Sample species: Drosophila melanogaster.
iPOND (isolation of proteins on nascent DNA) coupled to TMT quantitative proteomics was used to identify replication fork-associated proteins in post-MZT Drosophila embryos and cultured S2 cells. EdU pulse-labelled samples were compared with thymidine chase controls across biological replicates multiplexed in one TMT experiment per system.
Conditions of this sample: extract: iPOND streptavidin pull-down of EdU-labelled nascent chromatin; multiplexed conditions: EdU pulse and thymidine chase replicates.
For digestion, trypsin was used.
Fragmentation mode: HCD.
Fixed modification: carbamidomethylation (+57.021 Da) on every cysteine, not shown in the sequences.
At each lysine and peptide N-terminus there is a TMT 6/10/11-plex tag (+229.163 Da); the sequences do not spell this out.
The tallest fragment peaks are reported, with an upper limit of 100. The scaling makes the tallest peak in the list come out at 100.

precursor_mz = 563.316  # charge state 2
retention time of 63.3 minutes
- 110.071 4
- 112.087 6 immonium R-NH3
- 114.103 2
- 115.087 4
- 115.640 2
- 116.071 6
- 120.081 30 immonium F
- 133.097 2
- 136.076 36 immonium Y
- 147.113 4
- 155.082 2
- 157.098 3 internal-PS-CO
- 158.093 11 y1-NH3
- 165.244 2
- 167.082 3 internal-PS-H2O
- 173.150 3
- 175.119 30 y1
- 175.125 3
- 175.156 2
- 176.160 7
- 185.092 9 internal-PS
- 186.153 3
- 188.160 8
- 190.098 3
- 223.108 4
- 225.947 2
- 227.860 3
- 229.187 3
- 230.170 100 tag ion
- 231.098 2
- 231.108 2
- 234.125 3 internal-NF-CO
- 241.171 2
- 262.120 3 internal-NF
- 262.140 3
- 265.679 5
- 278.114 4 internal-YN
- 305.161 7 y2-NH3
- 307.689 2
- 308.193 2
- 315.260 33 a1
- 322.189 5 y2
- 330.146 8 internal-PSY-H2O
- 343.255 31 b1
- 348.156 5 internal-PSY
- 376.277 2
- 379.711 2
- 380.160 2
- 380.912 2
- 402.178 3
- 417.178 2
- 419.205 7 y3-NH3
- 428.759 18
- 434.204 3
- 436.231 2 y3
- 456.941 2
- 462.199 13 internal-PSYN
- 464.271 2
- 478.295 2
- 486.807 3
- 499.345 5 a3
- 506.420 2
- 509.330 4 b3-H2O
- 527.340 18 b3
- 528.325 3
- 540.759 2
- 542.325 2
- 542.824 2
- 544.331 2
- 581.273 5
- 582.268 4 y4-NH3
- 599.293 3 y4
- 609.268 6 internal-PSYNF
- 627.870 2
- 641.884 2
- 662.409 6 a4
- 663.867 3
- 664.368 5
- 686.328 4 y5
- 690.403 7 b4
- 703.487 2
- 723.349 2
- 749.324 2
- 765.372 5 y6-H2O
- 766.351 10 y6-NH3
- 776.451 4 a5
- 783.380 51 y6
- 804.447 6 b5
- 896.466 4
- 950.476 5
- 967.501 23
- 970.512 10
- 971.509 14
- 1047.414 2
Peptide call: LPSYNFR
Chance of being right: 0.99
Other possibilities: n/a
Formula: C50[13C]4H81N12[15N]O13 | Theoretical neutral mass: 1124.6181 Da | Backbone bonds with an ion: 6 of 6 | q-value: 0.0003 | From protein: LYR motif-containing protein 4 homolog (bcn92, O46098) | Location: 21-27 | Species: Drosophila melanogaster | Order not shown by the fragments: none